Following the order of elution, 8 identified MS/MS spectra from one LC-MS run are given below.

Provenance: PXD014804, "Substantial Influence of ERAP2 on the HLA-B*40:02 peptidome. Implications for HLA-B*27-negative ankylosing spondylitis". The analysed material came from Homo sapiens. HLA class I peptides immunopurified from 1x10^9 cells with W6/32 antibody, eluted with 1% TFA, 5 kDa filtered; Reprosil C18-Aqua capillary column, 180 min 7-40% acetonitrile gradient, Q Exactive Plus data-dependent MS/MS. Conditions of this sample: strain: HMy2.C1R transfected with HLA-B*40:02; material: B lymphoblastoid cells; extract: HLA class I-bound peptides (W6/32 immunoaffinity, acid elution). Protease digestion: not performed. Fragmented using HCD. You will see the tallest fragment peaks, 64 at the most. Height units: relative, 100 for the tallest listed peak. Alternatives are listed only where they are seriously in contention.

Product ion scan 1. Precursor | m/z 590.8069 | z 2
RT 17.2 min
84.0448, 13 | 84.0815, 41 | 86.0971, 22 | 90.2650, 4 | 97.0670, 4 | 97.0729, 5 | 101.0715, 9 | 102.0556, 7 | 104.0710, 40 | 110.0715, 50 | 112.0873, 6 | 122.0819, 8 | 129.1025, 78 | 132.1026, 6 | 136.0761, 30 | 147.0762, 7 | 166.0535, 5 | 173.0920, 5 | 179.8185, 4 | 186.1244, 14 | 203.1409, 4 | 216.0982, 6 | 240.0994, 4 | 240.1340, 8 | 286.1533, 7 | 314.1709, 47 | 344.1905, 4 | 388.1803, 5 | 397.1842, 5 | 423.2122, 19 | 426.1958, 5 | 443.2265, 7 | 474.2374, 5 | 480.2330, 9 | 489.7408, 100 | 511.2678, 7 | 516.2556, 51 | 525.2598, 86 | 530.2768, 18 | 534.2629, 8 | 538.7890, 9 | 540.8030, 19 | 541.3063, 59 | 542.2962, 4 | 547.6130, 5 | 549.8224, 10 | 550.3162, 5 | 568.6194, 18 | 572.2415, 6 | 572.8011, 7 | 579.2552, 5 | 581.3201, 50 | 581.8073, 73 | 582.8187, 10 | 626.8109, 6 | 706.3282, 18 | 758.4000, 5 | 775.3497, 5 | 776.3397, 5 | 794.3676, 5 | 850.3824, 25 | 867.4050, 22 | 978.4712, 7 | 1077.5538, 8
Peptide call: REHGPESGKAL (very strong, 99%)
Peak labels: immonium E-H2O 84.0448, immonium K-NH3 84.0815, immonium L/I 86.0971, immonium E 102.0556, immonium H 110.0715, immonium R-NH3 112.0873, y(1) 132.1026, internal GK 186.1244, y(2) 203.1409, b(2) 286.1533, b(7)-H2O²⁺ 388.1803, b(7)²⁺ 397.1842, b(3) 423.2122, b(4) 480.2330, b(9)²⁺ 489.7408, b(10)-H2O²⁺ 516.2556, b(10)²⁺ 525.2598, precursor-H2O²⁺ 581.8073, b(6) 706.3282, y(8) 758.4000, b(7)-H2O 775.3497, b(7)-NH3 776.3397, b(8) 850.3824, b(9) 978.4712

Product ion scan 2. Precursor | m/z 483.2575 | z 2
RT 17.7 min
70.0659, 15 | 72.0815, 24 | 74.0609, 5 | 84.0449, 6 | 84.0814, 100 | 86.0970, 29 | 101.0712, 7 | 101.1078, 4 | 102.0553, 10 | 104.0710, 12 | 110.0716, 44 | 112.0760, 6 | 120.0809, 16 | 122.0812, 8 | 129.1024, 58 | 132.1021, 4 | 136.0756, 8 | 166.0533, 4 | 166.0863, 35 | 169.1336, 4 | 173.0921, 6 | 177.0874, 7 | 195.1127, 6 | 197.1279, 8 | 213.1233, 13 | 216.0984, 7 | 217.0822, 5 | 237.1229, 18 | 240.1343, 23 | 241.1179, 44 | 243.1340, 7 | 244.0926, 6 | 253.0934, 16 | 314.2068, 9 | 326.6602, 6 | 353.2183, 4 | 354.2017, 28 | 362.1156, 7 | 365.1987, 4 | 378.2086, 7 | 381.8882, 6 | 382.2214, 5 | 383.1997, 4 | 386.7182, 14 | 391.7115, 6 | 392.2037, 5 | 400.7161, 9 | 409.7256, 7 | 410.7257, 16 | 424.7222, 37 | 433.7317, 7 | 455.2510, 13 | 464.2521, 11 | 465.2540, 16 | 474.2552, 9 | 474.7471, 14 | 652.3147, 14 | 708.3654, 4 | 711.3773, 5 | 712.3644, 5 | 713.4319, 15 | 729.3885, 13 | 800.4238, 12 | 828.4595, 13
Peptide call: KEKQSGAAF (strong, 90%)
Peak labels: immonium E-H2O 84.0449, immonium K-NH3 84.0814, immonium Q 101.0712, a(1) 101.1078, immonium E 102.0553, immonium F 120.0809, y(1) 166.0863, internal SGA 216.0984, y(2) 237.1229, b(2)-H2O 240.1343, b(2)-NH3 241.1179, b(7)²⁺ 365.1987, b(8)-H2O²⁺ 391.7115, b(8)-NH3²⁺ 392.2037, b(8)²⁺ 400.7161, precursor-H2O²⁺ 474.2552, precursor-NH3²⁺ 474.7471, y(7) 708.3654, b(7)-H2O 711.3773, b(7)-NH3 712.3644, b(7) 729.3885, b(8) 800.4238

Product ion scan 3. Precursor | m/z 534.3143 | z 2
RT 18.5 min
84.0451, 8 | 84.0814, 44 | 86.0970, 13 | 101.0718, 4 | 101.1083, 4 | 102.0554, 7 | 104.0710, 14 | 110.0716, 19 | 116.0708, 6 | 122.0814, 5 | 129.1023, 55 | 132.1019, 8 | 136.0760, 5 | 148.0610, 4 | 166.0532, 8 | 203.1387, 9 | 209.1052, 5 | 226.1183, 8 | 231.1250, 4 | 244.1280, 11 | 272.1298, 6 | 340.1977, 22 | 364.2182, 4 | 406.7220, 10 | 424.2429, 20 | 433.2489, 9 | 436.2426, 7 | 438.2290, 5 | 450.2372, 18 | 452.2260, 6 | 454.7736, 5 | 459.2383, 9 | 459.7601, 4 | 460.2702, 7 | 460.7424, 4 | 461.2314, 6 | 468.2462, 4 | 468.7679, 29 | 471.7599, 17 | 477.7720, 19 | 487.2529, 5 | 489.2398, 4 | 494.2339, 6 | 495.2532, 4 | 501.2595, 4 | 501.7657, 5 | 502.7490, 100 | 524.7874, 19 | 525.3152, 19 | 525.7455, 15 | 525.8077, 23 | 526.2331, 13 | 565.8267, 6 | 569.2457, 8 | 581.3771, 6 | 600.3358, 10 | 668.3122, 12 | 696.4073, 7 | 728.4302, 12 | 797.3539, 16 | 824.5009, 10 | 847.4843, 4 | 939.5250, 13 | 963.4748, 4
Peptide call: KDKDIKHAL (very strong, 99%)
Peak labels: immonium K-NH3 84.0814, immonium L/I 86.0970, a(1) 101.1083, immonium H 110.0716, y(1) 132.1019, y(2) 203.1387, b(2)-H2O 226.1183, b(2) 244.1280, y(3) 340.1977, b(7)-H2O²⁺ 424.2429, b(7)²⁺ 433.2489, b(8)-H2O²⁺ 459.7601, b(8)²⁺ 468.7679, b(4) 487.2529, y(5) 581.3771, b(5) 600.3358, y(6) 696.4073, b(6) 728.4302, y(7) 824.5009, b(7)-H2O 847.4843, y(8) 939.5250

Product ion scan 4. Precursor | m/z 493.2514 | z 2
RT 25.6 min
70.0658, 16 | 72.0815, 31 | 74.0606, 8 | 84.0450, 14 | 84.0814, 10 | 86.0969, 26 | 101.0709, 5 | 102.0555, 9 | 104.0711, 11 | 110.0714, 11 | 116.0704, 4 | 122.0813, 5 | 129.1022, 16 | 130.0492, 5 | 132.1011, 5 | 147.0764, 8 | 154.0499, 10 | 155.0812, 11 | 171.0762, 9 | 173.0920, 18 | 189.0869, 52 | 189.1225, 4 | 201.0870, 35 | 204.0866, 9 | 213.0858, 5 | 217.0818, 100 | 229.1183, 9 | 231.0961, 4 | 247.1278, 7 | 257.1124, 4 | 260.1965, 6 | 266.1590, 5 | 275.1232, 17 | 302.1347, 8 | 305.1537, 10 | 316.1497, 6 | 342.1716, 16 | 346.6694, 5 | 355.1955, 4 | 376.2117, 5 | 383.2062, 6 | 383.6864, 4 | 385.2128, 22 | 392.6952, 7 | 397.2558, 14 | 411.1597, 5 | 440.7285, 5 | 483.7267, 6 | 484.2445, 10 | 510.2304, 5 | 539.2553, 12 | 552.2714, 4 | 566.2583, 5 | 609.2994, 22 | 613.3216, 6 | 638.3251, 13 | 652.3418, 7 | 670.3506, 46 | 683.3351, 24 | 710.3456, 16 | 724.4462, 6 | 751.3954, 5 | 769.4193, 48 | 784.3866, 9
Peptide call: SEVGTDHKL (very strong, 99%)
Peak labels: immonium V 72.0815, immonium T 74.0606, immonium E-H2O 84.0450, immonium K-NH3 84.0814, immonium L/I 86.0969, immonium E 102.0555, immonium H 110.0714, y(1) 132.1011, a(2) 189.0869, b(2) 217.0818, internal EV 229.1183, y(2) 260.1965, internal HK 266.1590, b(3) 316.1497, y(7)-H2O²⁺ 376.2117, y(7)²⁺ 385.2128, y(3) 397.2558, internal GTDH 411.1597, y(8)-H2O²⁺ 440.7285, precursor-H2O²⁺ 484.2445, y(6)-H2O 652.3418, y(6) 670.3506, y(7) 769.4193

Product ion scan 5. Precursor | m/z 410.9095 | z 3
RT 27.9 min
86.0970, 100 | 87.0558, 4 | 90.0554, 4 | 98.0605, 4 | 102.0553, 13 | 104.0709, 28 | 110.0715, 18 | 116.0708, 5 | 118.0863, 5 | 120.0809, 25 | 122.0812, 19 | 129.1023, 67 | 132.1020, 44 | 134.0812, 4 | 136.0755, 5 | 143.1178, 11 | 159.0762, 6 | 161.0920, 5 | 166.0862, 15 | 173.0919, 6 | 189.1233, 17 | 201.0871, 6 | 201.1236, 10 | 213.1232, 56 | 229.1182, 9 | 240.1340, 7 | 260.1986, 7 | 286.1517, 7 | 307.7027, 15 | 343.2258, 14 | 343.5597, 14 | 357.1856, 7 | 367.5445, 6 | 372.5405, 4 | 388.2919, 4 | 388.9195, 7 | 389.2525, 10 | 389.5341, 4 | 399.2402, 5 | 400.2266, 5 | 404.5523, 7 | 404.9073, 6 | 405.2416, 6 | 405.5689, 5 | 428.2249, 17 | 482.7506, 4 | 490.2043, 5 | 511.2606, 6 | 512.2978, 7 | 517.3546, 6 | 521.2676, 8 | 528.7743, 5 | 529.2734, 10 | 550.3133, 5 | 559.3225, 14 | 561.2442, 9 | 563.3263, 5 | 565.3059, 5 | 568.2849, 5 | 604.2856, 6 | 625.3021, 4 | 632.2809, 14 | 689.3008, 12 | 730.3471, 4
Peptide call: REAATSNLKKL (very strong, 99%)
Peak labels: immonium L/I 86.0970, immonium N 87.0558, immonium E 102.0553, y(1) 132.1020, y(2) 260.1986, b(2) 286.1517, b(3) 357.1856, y(3) 388.2919, precursor-H2O³⁺ 404.9073, precursor-H2O³⁺ 13C 405.2416, b(4) 428.2249, b(5)-H2O 511.2606, b(5) 529.2734, b(10)²⁺ 550.3133, b(7) 730.3471

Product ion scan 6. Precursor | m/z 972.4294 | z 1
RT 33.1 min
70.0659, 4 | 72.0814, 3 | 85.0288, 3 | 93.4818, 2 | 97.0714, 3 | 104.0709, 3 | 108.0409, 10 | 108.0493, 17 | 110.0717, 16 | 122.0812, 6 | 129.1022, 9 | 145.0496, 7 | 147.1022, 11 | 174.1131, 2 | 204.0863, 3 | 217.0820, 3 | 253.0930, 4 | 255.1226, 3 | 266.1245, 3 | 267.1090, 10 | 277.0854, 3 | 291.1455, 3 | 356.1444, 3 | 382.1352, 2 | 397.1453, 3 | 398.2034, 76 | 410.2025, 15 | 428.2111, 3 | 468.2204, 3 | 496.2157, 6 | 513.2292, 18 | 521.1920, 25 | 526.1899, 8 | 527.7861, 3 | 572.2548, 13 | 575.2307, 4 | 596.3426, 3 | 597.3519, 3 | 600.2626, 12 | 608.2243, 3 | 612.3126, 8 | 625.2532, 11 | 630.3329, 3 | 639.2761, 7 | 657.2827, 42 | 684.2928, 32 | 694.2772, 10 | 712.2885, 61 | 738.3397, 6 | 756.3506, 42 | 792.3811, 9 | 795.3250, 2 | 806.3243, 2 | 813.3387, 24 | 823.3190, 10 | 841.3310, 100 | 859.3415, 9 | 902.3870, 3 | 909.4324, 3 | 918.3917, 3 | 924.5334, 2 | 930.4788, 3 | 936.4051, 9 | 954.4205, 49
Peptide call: SEVGSDHEL (very strong, 99%)
Peak labels: immonium V 72.0814, immonium H 110.0717, b(2) 217.0820, internal DH 253.0930, internal HE 267.1090, internal DHE 382.1352, internal GSDH 397.1453, y(3) 398.2034, y(4) 513.2292, b(6) 575.2307, y(5) 600.2626, y(6)-H2O 639.2761, y(6) 657.2827, a(7) 684.2928, b(7)-H2O 694.2772, b(7) 712.2885, y(7)-H2O 738.3397, y(7) 756.3506, a(8) 813.3387, b(8)-H2O 823.3190, b(8) 841.3310, precursor-H2O 954.4205

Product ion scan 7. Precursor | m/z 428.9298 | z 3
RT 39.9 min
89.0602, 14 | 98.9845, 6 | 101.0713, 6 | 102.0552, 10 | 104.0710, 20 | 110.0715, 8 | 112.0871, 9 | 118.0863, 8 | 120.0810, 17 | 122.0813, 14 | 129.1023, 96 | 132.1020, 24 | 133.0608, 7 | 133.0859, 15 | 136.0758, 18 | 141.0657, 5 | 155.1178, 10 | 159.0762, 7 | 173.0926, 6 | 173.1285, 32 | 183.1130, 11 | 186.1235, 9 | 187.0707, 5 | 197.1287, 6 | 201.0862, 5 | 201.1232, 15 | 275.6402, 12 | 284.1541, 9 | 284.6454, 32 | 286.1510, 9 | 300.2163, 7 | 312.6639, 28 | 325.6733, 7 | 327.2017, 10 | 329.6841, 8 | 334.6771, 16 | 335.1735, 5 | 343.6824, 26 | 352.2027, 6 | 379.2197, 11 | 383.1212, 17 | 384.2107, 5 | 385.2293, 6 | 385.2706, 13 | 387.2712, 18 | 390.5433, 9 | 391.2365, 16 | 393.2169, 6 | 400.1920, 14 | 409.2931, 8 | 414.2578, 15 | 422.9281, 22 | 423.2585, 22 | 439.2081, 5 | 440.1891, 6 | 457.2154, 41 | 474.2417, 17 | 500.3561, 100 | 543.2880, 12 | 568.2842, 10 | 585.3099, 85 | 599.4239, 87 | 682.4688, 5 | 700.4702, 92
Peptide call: RENGKTVIRVL (very strong, 99%)
Peak labels: immonium E 102.0552, immonium R-NH3 112.0871, y(1) 132.1020, internal TV-CO 173.1285, internal TV-H2O 183.1130, internal GK 186.1235, internal TV 201.1232, b(5)-H2O²⁺ 284.1541, b(5)-NH3²⁺ 284.6454, b(2) 286.1510, y(5)²⁺ 300.2163, b(6)-H2O²⁺ 334.6771, b(6)-NH3²⁺ 335.1735, b(6)²⁺ 343.6824, b(7)-H2O²⁺ 384.2107, y(3) 387.2712, b(7)²⁺ 393.2169, b(3) 400.1920, precursor-H2O³⁺ 422.9281, precursor-NH3³⁺ 423.2585, b(4)-H2O 439.2081, b(4)-NH3 440.1891, b(4) 457.2154, y(4) 500.3561, b(5)-NH3 568.2842, b(5) 585.3099, y(5) 599.4239, y(6) 700.4702

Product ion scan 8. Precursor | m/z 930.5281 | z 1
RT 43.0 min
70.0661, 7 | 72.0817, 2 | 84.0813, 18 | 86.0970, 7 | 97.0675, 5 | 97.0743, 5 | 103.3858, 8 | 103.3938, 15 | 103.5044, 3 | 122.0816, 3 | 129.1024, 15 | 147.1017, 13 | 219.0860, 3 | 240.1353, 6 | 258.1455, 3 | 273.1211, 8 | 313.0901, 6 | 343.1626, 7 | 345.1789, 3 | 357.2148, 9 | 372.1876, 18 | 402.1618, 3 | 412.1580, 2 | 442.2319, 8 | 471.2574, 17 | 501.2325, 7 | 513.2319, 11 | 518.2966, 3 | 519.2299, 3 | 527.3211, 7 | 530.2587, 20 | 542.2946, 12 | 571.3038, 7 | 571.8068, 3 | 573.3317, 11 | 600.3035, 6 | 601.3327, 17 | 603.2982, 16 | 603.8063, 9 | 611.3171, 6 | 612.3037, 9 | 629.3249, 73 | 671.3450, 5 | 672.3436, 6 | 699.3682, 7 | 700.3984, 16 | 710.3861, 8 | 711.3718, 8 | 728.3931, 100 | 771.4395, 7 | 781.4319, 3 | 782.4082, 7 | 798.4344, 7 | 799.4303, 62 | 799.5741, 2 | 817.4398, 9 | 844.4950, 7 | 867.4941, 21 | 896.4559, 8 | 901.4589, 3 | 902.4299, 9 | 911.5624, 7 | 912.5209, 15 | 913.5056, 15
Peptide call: KESGQVVAI (very strong, 99%)
Peak labels: immonium V 72.0817, immonium K-NH3 84.0813, immonium L/I 86.0970, b(2) 258.1455, internal SGQ 273.1211, b(3) 345.1789, internal SGQV 372.1876, internal ESGQ 402.1618, b(5)-NH3 513.2319, b(5) 530.2587, a(6) 601.3327, b(6)-H2O 611.3171, b(6)-NH3 612.3037, b(6) 629.3249, a(7) 700.3984, b(7)-H2O 710.3861, b(7)-NH3 711.3718, b(7) 728.3931, a(8) 771.4395, b(8)-NH3 782.4082, b(8) 799.4303, precursor-H2O 912.5209, precursor-NH3 913.5056